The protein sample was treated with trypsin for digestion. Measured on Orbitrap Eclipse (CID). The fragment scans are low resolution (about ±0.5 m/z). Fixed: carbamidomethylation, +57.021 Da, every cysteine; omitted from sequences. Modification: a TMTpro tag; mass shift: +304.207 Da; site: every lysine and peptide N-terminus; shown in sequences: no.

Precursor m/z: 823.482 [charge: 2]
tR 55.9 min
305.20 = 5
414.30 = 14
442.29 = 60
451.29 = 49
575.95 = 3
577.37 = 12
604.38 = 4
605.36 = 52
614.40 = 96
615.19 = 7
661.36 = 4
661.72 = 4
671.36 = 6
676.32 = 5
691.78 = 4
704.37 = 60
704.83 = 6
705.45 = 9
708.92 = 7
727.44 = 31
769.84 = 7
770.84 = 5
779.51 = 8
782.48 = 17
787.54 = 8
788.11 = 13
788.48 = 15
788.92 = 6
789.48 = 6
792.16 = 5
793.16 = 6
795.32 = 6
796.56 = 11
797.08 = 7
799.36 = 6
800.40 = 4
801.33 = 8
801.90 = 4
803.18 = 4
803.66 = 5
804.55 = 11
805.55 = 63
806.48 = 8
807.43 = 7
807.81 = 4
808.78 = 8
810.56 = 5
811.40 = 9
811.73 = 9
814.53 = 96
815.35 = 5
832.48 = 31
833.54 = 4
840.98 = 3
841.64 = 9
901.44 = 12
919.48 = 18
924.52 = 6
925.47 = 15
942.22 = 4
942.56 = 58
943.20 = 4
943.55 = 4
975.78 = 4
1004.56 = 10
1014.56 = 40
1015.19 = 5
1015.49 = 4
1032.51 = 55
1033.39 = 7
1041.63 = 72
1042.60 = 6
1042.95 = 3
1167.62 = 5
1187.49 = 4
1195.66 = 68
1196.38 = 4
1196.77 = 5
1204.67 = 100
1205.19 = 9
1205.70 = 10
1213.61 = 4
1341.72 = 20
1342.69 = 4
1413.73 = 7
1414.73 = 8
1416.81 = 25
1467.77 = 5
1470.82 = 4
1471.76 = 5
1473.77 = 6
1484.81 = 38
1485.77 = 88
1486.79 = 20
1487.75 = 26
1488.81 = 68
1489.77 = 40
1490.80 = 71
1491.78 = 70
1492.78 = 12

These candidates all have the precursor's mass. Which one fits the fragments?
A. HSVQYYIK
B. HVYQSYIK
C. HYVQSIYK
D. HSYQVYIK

It is C, HYVQSIYK. How many b and y ions match? 6 for A, 10 for B, 14 for C and 6 for D.

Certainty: confident, 99%
Fragment ions: y1 (451.29), y2 (614.40), y3 (727.44), y5 (942.56), y6 (1041.63), y7 (1204.67), b1 (442.29), b2 (605.36), b3 (704.37), b4 (832.48), b5 (919.48), b6 (1032.51), b7 (1195.66), y4-H2O (796.56), y5-H2O (924.52), y5-NH3 (925.47), b5-H2O (901.44), b6-H2O (1014.56), a1 (414.30), a2 (577.37), a3 (676.32), a6 (1004.56), a7 (1167.62), b4 isotope (833.54), b6 isotope (1033.39), y6 isotope (1042.60)